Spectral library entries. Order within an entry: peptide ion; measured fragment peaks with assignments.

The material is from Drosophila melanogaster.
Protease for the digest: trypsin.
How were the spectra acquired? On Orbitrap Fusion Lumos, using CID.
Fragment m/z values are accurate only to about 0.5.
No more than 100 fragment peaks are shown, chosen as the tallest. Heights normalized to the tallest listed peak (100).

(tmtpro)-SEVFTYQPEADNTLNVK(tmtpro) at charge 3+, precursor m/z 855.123
451.35 -- 40 "y1"
452.30 -- 8 "y1 isotope"
507.58 -- 7
550.50 -- 8 "y2"
620.39 -- 3 "b3"
647.44 -- 3
664.48 -- 13 "y3"
665.41 -- 4 "y3 isotope"
683.44 -- 2
694.27 -- 11
694.97 -- 6
703.23 -- 20 "y10²⁺"
704.02 -- 2
712.47 -- 2
723.42 -- 2
729.19 -- 3
741.20 -- 4
758.47 -- 3
760.30 -- 2
767.44 -- 7 "b4"
768.51 -- 3 "b4 isotope"
774.96 -- 2
777.55 -- 8 "y4"
778.58 -- 3 "y4 isotope"
800.47 -- 2
801.74 -- 4
806.26 -- 3
810.77 -- 4
813.39 -- 2
815.51 -- 2
819.67 -- 5
822.40 -- 3
823.60 -- 2
825.64 -- 4
827.63 -- 3
828.60 -- 4
829.62 -- 3
831.32 -- 4
833.37 -- 2
834.63 -- 13 "b12-H2O²⁺"
835.71 -- 9
837.55 -- 17
838.68 -- 12
839.43 -- 2
840.19 -- 5
840.99 -- 6
842.77 -- 4
843.71 -- 26 "b12²⁺"
844.46 -- 6
845.23 -- 3
846.48 -- 8
868.50 -- 4 "b5"
869.59 -- 2 "b5 isotope"
878.60 -- 3 "y5"
882.86 -- 2
884.79 -- 4
885.54 -- 4
894.22 -- 21 "b13²⁺"
895.06 -- 4
912.54 -- 3
919.39 -- 2
932.69 -- 2
937.88 -- 2
939.22 -- 3
940.79 -- 2
941.46 -- 7
942.18 -- 16
950.67 -- 3
954.61 -- 3
963.52 -- 2
983.50 -- 2
992.72 -- 2 "y6"
998.85 -- 3
1007.71 -- 5
1014.37 -- 2
1026.68 -- 2
1031.59 -- 6 "b6"
1032.54 -- 5 "b6 isotope"
1035.69 -- 6
1039.80 -- 2
1042.44 -- 4
1043.65 -- 3
1048.69 -- 12
1049.55 -- 2
1056.88 -- 10 "b16²⁺"
1057.65 -- 100
1058.54 -- 5
1059.27 -- 3
1064.36 -- 3
1090.70 -- 2 "y7-NH3"
1107.73 -- 3 "y7"
1159.65 -- 24 "b7"
1160.66 -- 16 "b7 isotope"
1161.63 -- 3
1172.61 -- 2
1179.56 -- 2
1387.87 -- 3
1388.72 -- 2
1404.86 -- 4 "y10"
1405.80 -- 3 "y10 isotope"
How sure: 99%